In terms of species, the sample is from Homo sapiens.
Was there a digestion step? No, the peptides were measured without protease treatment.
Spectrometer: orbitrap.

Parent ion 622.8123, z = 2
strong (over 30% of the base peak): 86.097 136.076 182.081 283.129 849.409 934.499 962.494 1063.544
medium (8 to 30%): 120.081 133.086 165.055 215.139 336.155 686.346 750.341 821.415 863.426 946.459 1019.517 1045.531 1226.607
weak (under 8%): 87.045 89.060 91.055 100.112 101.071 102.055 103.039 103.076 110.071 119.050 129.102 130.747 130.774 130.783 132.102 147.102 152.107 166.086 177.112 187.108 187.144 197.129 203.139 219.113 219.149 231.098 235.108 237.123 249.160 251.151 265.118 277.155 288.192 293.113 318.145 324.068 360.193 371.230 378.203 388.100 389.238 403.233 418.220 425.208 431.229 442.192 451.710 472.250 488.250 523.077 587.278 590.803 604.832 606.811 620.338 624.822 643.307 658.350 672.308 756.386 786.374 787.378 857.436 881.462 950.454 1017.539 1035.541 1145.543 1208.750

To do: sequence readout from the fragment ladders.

The precursor ion (m/z 622.8123, charge 2+) has a neutral mass of 1243.610 Da.

With water plus a proton (19.018) as the starting point, the y ladder from the C-terminus reads:
y1 182.081: +163.063 = Y
y2 283.129: +101.048 = T
y? 658.350: +375.221 = a stretch of undetermined residues
y? 1145.543: +487.193 = a stretch of undetermined residues
Spacing between the final y ion and MH+: 99.07 = V

b series, N-terminal residue first, counted from a proton (1.007):
b2 187.108: +186.101 = a gap, perhaps S + V
b4 472.250: +285.142 = a gap, perhaps E + R, or V + W
b5 587.278: +115.028 = D
b6 686.346: +99.068 = V
b7 849.409: +163.063 = Y
b8 962.494: +113.085 = L/I
b9 1063.544: +101.050 = T
Mass difference, last b ion to MH+ minus H2O: 163.06 = Y

Across the two ladders, b 187.108 to the complement of y 1145.543: 87.03 = S

Together the steps give VS[285.142 Da]DVYLTY, with each open stretch written as its mass. L is written for L/I.

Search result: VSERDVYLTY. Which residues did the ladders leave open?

Gap 285.142 -> ER (285.144)
Whole peptide: calculated 1243.608 Da, measured 1243.610.

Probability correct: 99%
Fragment matches:
mz,ion
962.494,b8
849.409,b7
934.499,a8
283.129,y2
182.081,y1
1063.544,b9
86.097,imm L/I
136.076,imm Y
821.415,a7
686.346,b6
1045.531,b9-18
215.139,internal LT
587.278,b5
1035.541,a9
265.118,y2-18
378.203,y3-18
187.144,internal LT-28
1145.543,y9
658.350,y5
249.160,internal YL-28
197.129,internal LT-18
277.155,internal YL
425.208,b7^2
472.250,b4
187.108,b2
102.055,imm E